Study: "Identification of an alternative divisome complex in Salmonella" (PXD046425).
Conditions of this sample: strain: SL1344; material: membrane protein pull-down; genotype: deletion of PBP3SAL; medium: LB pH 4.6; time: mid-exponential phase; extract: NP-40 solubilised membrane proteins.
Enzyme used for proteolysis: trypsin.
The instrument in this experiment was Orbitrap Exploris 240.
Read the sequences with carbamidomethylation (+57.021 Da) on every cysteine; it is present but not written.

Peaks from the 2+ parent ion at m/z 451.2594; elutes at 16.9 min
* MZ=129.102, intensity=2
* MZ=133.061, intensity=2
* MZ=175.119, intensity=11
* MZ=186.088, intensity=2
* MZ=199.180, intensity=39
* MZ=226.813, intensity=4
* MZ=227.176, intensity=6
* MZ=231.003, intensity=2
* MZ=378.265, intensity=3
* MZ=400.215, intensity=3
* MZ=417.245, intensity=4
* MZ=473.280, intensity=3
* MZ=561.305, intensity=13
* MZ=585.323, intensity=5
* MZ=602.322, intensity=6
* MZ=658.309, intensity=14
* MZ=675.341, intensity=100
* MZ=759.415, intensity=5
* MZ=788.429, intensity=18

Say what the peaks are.
675.341 y6 | 199.180 a2 | 788.429 y7 | 658.309 y6-17 | 561.305 y5 | 175.119 y1 | 227.176 b2 | 417.245 y3 | 400.215 y3-17

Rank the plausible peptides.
{"LINGSIER": 0.99}

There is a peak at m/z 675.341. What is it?
m/z 675.341 = y6; the last 6 residues (NGSIER), charge 1+.

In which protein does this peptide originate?
Inducible lysine decarboxylase (cadA, P0A1Z0, Salmonella typhimurium), residues 424 to 431 (not unique: other genes encoding it, 12).